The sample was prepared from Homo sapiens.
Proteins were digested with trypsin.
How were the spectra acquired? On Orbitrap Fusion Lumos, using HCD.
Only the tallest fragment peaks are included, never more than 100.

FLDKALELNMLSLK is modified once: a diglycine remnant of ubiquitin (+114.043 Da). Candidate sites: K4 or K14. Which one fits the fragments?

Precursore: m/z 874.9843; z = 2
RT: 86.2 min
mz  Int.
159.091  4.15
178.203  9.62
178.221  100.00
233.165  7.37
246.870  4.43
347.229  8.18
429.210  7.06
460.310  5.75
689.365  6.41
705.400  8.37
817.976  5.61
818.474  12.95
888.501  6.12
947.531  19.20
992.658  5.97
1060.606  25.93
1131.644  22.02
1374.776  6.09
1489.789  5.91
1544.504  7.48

The modification is placed on K4, which gives FLDK[+114.0429]ALELNMLSLK. Looking at y8 at 947.531, y9 at 1060.606 and y10 at 1131.644, the match is with K4, not with K14.

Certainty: 0.99
What each peak is: 233.165 a2, 347.229 y3, 429.210 int DK[+114.0429]A, 460.310 y4, 689.365 b5, 705.400 y6, 818.474 y7, 947.531 y8, 1060.606 y9, 1131.644 y10, 1489.789 b12